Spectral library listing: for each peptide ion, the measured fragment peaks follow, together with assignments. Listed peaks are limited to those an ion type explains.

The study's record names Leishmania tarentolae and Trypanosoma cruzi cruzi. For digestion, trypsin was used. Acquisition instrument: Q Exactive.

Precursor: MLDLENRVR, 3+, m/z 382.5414
86.097	424	imm(L/I)
104.053	534	imm(M)
175.119	200	y1
217.137	493	a2
229.119	135	LD internal
272.670	261	y4(2+)
393.730	712	y6(2+)
451.245	999	y7(2+)
507.789	735	y8(2+)
Certainty: 99%